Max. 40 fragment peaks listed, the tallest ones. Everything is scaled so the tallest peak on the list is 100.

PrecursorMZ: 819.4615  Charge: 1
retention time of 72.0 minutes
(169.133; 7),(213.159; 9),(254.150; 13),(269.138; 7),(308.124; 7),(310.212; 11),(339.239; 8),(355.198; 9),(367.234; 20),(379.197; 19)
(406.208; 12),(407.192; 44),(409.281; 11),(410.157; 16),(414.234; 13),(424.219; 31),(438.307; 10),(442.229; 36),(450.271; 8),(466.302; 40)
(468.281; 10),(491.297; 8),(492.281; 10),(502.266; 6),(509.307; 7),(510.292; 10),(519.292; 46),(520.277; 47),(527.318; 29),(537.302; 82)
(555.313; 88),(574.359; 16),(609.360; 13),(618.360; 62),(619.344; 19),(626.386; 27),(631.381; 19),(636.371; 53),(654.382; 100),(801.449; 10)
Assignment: STGPVLVF
How sure: 0.85
Next best: SIPSGLVF 0.10
The evidence is split between these peptides.
Mods: none | Molecular formula: C39H62N8O11 | Monoisotopic mass: 818.4538 Da | Precursor mass error: +0.5 ppm | Share of listed intensity explained: 58% | Neutral mass: 818.454 Da
Explained peaks under the best match: 574.359 = y5, 631.381 = y6, 442.229 = b5, 555.313 = b6, 654.382 = b7, 424.219 = b5-H2O, 537.302 = b6-H2O, 636.371 = b7-H2O, 414.234 = a5, 527.318 = a6, 626.386 = a7, 801.449 = prec-H2O, 213.159 = internal VL, 254.150 = internal GPV, 310.212 = internal PVL, 355.198 = internal TGPV, 367.234 = internal GPVL, 409.281 = internal PVLV

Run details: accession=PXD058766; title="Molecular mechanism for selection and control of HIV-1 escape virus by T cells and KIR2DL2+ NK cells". Species listed for the study: Homo sapiens and Human immunodeficiency virus 1. Sample conditions: strain: CD4.221-C*12:02; material: B lymphoblastoid cells; treatment: HIV-1 NL4-3 PolV472A infection; genotype: virus Pol V472A mutant; time: 3 days post infection; extract: HLA class I peptides (W6/32 immunoprecipitation); fraction: odd fraction pool. The samples were not digested with a protease. Spectrometer: Q Exactive HF.